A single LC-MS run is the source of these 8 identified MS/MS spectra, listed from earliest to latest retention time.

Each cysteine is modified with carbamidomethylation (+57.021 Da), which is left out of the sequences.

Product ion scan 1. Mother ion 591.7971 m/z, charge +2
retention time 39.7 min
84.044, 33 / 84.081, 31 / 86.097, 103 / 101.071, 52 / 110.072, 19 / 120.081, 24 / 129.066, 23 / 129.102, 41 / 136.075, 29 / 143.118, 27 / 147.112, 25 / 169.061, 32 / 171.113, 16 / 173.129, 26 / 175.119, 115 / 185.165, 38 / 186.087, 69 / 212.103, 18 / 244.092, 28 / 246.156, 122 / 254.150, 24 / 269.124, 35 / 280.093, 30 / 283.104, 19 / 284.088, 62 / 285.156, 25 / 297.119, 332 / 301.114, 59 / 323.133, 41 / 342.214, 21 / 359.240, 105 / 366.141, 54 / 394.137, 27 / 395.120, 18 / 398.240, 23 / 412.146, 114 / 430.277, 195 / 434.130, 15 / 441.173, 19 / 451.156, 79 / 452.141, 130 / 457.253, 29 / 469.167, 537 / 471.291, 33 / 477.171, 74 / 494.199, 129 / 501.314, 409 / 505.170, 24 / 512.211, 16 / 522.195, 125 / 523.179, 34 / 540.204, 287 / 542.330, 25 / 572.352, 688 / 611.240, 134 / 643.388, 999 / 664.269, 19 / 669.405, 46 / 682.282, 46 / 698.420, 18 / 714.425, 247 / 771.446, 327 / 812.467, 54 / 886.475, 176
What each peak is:
ion	m/z
a1	84.04
L/I immonium	86.10
Q immonium	101.07
int GA	129.07
b2	169.06
y1	175.12
int GQ	186.09
int QD	244.09
y2	246.16
a3	269.12
b3-NH3	280.09
int AAAA	285.16
b3	297.12
int GQD	301.11
y3-NH3	342.21
y3	359.24
b4-H2O	394.14
b4-NH3	395.12
b4	412.15
y4	430.28
a5	441.17
b5-H2O	451.16
b5-NH3	452.14
b5	469.17
y5	501.31
a6	512.21
b6-H2O	522.20
b6-NH3	523.18
b6	540.20
y6	572.35
b7	611.24
y7	643.39
b8-H2O	664.27
b8	682.28
y8	714.43
y9	771.45
y10	886.48
Candidate: (-17.03)-QGQDGAAAAALAR
Confidence: 99%
Modified residues: cyclisation to pyroglutamate on the N-terminus | Error: +0.6 ppm | Explained intensity: 86% | Bonds covered: 11 of 12 | Species: Sordaria macrospora | Measured neutral mass: 1181.580 Da
Further peaks fit a co-eluting peptide: GITVNGVAPGGIK, 2+, precursor 591.85. Ions: y1 147.11, b2 171.11, y5 471.29, y6 542.33, y8 698.42, y9 812.47

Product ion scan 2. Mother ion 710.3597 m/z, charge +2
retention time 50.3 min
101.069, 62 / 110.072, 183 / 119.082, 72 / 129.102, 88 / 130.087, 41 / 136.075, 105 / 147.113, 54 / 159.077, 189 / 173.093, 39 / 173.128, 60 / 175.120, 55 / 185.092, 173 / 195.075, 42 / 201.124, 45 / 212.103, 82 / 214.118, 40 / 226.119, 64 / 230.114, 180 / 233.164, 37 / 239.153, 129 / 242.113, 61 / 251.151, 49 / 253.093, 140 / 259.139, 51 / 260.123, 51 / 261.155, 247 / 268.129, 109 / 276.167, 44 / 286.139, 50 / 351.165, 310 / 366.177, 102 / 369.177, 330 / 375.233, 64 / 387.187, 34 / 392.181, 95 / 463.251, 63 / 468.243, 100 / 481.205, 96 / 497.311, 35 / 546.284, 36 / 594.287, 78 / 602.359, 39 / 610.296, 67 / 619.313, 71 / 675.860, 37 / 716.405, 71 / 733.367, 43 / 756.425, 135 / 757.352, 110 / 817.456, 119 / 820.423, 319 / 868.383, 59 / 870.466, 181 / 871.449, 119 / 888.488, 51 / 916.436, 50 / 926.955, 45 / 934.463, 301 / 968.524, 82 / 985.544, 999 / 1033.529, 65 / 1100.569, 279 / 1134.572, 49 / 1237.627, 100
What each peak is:
ion	m/z
Q immonium	101.07
y1-H2O	129.10
y1-NH3	130.09
y1	147.11
b2	185.09
b3-H2O	268.13
b3	286.14
b4-H2O	369.18
b4	387.19
y4	463.25
b5-H2O	468.24
y5-CH4SO	546.28
y7-CH4SO	756.43
y7	820.42
y8-CH4SO	870.47
y8	934.46
y9	1033.53
y10	1134.57
Candidate: (+42.01)-AATTVNPLM(+15.99)STQK
Confidence: 99%
Modified residues: acetylation on the N-terminus and oxidation on M9 | Error: -1.9 ppm | Explained intensity: 30% | Bonds covered: 7 of 12 | Species: Sordaria macrospora | Measured neutral mass: 1418.705 Da

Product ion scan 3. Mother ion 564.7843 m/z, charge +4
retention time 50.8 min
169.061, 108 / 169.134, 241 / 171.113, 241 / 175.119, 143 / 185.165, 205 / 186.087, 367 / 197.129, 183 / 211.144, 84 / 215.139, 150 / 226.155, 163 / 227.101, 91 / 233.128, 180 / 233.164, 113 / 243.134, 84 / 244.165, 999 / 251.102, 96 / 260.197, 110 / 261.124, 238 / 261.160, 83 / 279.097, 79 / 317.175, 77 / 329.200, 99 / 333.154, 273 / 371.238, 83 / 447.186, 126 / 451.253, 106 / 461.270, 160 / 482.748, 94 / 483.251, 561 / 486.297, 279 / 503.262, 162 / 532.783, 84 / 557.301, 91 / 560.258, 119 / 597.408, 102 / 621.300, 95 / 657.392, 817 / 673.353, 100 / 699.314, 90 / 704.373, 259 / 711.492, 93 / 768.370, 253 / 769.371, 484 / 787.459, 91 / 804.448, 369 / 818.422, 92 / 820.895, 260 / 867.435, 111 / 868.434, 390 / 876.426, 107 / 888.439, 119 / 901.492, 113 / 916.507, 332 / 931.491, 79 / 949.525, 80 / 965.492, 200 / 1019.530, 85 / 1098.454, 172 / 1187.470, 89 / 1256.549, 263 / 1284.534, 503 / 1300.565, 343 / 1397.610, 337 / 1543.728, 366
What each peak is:
ion	m/z
b2	171.11
y2-H2O	226.16
y2	244.17
b5	503.26
y14++	820.90
y15-H2O++	868.43
y13	1543.73
Candidate: AVGQFLPPEAAHEHDNWIPK
Confidence: 90%
Modified residues: none | Error: -1.9 ppm | Explained intensity: 20% | Bonds covered: 5 of 19 | Species: Sordaria macrospora | Measured neutral mass: 2255.108 Da

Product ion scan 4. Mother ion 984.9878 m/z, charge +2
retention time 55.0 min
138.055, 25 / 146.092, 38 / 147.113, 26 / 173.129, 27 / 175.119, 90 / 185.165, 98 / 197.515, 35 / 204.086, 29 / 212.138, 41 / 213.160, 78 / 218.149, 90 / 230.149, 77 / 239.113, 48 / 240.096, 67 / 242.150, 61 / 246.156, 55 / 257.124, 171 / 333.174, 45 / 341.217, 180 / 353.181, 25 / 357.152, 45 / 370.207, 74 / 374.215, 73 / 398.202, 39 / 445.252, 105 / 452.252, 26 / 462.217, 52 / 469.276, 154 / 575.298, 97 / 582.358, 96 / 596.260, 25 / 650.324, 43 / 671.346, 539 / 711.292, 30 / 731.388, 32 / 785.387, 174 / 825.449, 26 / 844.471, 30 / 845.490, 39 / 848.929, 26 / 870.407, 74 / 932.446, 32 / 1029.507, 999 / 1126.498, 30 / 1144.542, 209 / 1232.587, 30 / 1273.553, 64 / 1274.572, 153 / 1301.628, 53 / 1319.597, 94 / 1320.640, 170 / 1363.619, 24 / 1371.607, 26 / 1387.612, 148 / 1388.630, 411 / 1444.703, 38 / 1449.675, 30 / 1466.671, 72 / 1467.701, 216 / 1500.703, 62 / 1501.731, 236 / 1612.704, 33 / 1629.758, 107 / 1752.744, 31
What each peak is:
ion	m/z
y1	175.12
a2	185.17
b2	213.16
int IQ	242.15
y2	246.16
int QQ	257.12
b3	341.22
int IQQ	370.21
y3	374.22
y4	445.25
b4-NH3	452.25
b4	469.28
b5	582.36
y6	671.35
y7	785.39
b7	825.45
y15-NH3++	870.41
y8	932.45
y9	1029.51
y10	1144.54
y12	1387.61
y13	1500.70
Candidate: VIQQLNEDPFNPEAQAR
Confidence: 90%
Modified residues: none | Error: -4.6 ppm | Explained intensity: 55% | Bonds covered: 13 of 16 | Species: Sordaria macrospora | Measured neutral mass: 1967.961 Da

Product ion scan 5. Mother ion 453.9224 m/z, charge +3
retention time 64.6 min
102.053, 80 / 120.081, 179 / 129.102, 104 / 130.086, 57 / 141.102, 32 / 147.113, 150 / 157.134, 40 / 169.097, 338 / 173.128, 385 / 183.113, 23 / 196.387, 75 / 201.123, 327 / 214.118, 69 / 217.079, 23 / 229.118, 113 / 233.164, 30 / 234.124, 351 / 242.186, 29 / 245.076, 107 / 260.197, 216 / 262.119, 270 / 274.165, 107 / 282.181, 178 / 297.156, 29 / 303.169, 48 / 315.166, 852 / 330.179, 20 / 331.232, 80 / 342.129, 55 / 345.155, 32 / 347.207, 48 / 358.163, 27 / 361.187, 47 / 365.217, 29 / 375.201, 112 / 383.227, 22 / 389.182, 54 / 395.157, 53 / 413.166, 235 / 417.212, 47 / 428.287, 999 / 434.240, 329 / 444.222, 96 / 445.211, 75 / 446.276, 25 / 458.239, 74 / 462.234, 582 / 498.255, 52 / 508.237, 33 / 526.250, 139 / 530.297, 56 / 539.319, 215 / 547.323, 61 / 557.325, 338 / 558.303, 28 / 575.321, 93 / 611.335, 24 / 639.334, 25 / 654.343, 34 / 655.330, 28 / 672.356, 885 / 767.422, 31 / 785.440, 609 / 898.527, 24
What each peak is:
ion	m/z
F immonium	120.08
y1-H2O	129.10
y1-NH3	130.09
int PA-CO	141.10
y1	147.11
int PA	169.10
a2	173.13
b2-H2O	183.11
b2	201.12
int VN	214.12
int LD	229.12
int NF-CO	234.12
y2-H2O	242.19
int DE	245.08
y2	260.20
int NF	262.12
int PAI	282.18
b3-H2O	297.16
b3	315.17
y3	331.23
int DEP	342.13
int LDE	358.16
int VNF	361.19
int NFI	375.20
int DEPA	413.17
y4	428.29
a4	434.24
b4-H2O	444.22
b4-NH3	445.21
b4	462.23
y5-H2O	539.32
a5	547.32
y5	557.33
b5	575.32
y6-H2O	654.34
y6-NH3	655.33
y6	672.36
y7-H2O	767.42
y7	785.44
y8	898.53
Candidate: TVNFILDEPAIK
Confidence: 99%
Modified residues: none | Error: +0.6 ppm | Explained intensity: 88% | Bonds covered: 10 of 11 | Species: Sordaria macrospora | Measured neutral mass: 1358.745 Da

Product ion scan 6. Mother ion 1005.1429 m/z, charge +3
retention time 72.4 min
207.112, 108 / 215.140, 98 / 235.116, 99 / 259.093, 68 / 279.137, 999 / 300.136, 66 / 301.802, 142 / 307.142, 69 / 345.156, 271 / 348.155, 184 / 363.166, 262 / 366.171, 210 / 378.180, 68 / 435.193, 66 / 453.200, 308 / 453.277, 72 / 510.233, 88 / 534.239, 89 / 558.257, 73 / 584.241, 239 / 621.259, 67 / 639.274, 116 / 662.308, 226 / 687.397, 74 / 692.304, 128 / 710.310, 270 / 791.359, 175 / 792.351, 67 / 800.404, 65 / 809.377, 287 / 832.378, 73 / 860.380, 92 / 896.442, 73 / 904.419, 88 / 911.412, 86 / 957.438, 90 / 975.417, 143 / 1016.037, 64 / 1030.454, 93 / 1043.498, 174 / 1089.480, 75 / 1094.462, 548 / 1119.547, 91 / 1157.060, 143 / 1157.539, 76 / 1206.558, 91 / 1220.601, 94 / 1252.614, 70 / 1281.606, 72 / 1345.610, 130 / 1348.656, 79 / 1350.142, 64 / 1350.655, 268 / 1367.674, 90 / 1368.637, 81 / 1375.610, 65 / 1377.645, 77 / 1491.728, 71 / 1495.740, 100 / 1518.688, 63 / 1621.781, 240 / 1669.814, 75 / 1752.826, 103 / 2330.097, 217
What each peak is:
ion	m/z
a2	207.11
y2-CH4SO	215.14
y2	279.14
int PMA	300.14
b3-H2O	345.16
y3-H2O	348.16
b3	363.17
y3	366.17
y4-H2O	435.19
y4	453.20
b4	510.23
int PMAYA	534.24
y5	584.24
b5-H2O	621.26
b5	639.27
int PHPNIK	687.40
b6-H2O	692.30
b6	710.31
b7-H2O	791.36
b7-NH3	792.35
b7	809.38
b9	1043.50
b21-H2O++	1157.06
b21-NH3++	1157.54
y23-CH4SO++	1220.60
y23++	1252.61
b12-NH3	1350.66
b12	1367.67
b13	1495.74
y14	1518.69
Candidate: FSQFEAVPHPNIKPMAYAQSSVMSSLM(+15.99)
Confidence: 90%
Modified residues: oxidation on M27 | Error: -3.8 ppm | Explained intensity: 58% | Bonds covered: 12 of 26 | Species: Sordaria macrospora | Measured neutral mass: 3012.407 Da

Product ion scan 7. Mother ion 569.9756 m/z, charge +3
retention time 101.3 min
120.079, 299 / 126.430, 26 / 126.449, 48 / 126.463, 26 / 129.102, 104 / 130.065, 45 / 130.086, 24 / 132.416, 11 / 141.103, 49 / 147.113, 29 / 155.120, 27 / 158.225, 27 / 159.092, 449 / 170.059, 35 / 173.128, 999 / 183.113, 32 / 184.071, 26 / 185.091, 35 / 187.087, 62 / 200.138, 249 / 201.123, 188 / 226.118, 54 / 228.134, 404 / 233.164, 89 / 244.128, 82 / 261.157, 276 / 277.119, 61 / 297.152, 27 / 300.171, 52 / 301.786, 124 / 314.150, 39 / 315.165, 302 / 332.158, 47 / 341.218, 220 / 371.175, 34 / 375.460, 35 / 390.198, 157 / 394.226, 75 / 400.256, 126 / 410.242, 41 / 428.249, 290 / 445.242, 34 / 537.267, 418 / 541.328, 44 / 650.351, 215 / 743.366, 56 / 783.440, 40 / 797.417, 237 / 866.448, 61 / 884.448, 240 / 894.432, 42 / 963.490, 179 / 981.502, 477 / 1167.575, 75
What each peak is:
ion	m/z
F immonium	120.08
y1-H2O	129.10
y1-NH3	130.09
y1	147.11
W immonium	159.09
a2	173.13
b2-H2O	183.11
int PS	185.09
y3-NH3++	187.09
int IN-CO	200.14
b2	201.12
int IN	228.13
y2-NH3	244.13
y2	261.16
int FE	277.12
b3-H2O	297.15
int IW	300.17
int PSF-H2O	314.15
b3	315.17
int PSF	332.16
int INI	341.22
y3	390.20
a4	400.26
b4-H2O	410.24
b4	428.25
int PSFI	445.24
y4	537.27
b5	541.33
y5	650.35
y6	797.42
y7-H2O	866.45
y7	884.45
y8-H2O	963.49
y8	981.50
y9	1167.58
Candidate: SINIIWPSFIFENK
Confidence: 99%
Modified residues: none | Error: +1.0 ppm | Explained intensity: 88% | Bonds covered: 12 of 13 | Species: Sordaria macrospora | Measured neutral mass: 1706.905 Da

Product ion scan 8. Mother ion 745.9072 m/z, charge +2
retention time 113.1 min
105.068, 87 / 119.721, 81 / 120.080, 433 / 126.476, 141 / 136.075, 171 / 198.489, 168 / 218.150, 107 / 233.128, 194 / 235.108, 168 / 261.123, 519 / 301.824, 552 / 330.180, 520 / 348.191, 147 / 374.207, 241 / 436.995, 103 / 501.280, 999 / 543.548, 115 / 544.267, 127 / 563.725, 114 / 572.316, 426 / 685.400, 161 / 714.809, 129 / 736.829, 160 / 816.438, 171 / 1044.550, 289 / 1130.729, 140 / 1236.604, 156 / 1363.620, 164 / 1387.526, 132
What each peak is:
ion	m/z
F immonium	120.08
y2	218.15
b2	235.11
b3-H2O	330.18
b3	348.19
y4	501.28
b5-H2O	544.27
y5	572.32
y6	685.40
y7	816.44
y9	1044.55
Candidate: FSLVDIMLAPWAK
Confidence: 99%
Modified residues: none | Error: -0.3 ppm | Explained intensity: 51% | Bonds covered: 8 of 12 | Species: Sordaria macrospora | Measured neutral mass: 1489.800 Da

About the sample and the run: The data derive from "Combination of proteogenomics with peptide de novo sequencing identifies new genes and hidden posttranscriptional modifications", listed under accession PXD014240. The sample analysed here came from Sordaria macrospora. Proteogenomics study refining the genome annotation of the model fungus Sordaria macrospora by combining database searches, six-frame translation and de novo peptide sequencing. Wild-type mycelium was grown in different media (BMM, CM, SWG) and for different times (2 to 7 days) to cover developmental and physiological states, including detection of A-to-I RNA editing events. The sample: strain: R19027 (wild type); genotype: wild type; genome: PRJNA391581; material: mycelium; time: 7 days; medium: BMM liquid medium; method: trypsin digestion, pH 8. enzyme=trypsin.